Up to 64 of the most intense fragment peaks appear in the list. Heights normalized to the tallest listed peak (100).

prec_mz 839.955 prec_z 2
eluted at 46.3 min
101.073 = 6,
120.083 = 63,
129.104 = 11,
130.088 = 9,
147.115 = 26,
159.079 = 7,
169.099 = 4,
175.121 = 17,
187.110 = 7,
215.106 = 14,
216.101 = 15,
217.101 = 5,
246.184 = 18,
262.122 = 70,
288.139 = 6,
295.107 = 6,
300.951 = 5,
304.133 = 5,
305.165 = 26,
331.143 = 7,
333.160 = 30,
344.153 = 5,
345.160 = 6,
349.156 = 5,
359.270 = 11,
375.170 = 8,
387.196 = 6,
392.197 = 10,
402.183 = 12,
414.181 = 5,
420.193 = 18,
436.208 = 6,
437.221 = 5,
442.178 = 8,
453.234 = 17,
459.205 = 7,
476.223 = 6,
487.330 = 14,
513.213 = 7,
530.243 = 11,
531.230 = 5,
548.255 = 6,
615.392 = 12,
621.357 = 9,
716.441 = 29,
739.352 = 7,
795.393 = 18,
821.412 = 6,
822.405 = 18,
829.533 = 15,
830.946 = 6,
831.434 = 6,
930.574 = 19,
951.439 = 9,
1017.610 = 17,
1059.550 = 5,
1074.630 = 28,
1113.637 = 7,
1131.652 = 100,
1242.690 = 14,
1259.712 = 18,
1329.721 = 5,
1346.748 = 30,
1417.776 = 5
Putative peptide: GGFASQGGSTLTQQLVK - near certain, 99%
Molecular formula: C72H119N21O25
Cleavages seen: 14 of 16
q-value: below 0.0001
Residues the ladder does not order: G1-F3
Fragment ions: 1131.652 is y11, 262.122 is b3, 120.083 is imm(F), 333.160 is b4, 1346.748 is y13, 716.441 is y6, 1074.630 is y10, 147.115 is y1, 305.165 is a4, 930.574 is y8, 1259.712 is y12, 246.184 is y2, 420.193 is b5, 1017.610 is y9, 216.101 is SQ internal, 829.533 is y7, 1242.690 is y12-NH3, 487.330 is y4, 402.183 is b5-H2O, 615.392 is y5, 530.243 is b6-H2O, 129.104 is y1-H2O, 359.270 is y3, 392.197 is a5, 621.357 is y12-H2O^2, 130.088 is y1-NH3, 159.079 is AS internal, 1113.637 is y11-H2O, 548.255 is b6, 101.073 is imm(Q), 831.434 is precursor-NH3^2, 830.946 is precursor-H2O^2, 531.230 is b6-NH3, 1329.721 is y13-NH3, 1417.776 is y14

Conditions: Sample conditions: material: bacterial cells; medium: meat simulation medium; time: exponential growth phase. The protease here was trypsin. Acquisition details: instrument Q Exactive HF-X, fragmentation HCD.